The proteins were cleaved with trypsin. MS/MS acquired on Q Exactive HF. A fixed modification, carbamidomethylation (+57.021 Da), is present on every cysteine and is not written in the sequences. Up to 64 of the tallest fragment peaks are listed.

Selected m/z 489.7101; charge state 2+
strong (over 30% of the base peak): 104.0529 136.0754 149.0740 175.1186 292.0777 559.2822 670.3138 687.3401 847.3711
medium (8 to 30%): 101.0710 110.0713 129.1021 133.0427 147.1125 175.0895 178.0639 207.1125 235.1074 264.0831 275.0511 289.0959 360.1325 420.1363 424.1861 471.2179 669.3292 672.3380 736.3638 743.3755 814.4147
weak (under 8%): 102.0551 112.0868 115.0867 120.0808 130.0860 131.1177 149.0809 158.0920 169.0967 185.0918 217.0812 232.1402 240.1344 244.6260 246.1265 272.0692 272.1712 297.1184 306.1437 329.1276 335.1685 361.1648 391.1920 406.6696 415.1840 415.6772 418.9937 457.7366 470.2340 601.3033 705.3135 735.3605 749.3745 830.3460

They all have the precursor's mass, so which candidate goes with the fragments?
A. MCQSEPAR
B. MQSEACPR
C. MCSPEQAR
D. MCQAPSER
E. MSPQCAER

Candidate D, MCQAPSER. Matched fragment ions of the b and y series: 7 for A, 4 for B, 5 for C, 9 for D and 3 for E.

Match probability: 0.99
Labelled peaks: 175.1186 y1, 391.1920 y3, 244.6260 y4++, 559.2822 y5, 687.3401 y6, 847.3711 y7, 424.1861 y7++, 292.0777 b2, 420.1363 b3, 158.0920 y1-NH3, 470.2340 y4-H2O, 471.2179 y4-NH3, 669.3292 y6-H2O, 670.3138 y6-NH3, 335.1685 y6-H2O++, 830.3460 y7-NH3, 415.1840 y7-H2O++, 415.6772 y7-NH3++, 264.0831 a2, 169.0967 internal AP, 185.0918 internal PS, 217.0812 internal SE, 289.0959 internal CQ, 360.1325 internal CQA, 101.0710 Q immonium, 102.0551 E immonium, 104.0529 M immonium, 112.0868 R-NH3 immonium, 133.0427 C(cam) immonium